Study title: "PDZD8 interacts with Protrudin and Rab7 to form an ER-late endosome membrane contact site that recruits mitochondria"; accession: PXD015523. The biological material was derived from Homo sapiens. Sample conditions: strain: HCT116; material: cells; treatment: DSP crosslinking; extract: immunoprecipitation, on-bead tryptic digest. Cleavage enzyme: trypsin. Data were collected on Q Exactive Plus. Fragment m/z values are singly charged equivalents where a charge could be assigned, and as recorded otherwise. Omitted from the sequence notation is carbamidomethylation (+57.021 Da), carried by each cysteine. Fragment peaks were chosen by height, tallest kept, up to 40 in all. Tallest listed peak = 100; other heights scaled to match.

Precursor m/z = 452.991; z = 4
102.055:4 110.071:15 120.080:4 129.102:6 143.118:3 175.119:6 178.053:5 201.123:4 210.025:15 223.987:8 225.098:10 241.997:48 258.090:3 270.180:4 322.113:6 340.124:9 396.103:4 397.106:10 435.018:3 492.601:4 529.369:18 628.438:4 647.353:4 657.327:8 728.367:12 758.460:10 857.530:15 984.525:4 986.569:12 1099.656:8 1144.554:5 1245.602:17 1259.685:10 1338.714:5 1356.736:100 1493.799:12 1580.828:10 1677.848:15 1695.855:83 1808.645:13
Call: LDSHPCLEVTAAALRR, 99%
Modifications: only the fixed ones
Chemical formula: C76H129N25O24S
Backbone bonds with an ion: 10 of 15
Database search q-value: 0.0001
Taxon: Homo sapiens
Stretches of unproven order: T10-R15
Fragment annotation: y12 = 1356.736, y15 = 1695.855, y8 = 857.530, immonium H = 110.071, y15-H2O = 1677.848, y13 = 1493.799, y9 = 986.569, y11 = 1259.685, int SH = 225.098, y14 = 1580.828, y7 = 758.460, int DSH = 340.124, y10 = 1099.656, int DSH-H2O = 322.113, y1 = 175.119, a2 = 201.123, immonium E = 102.055, int PC = 258.090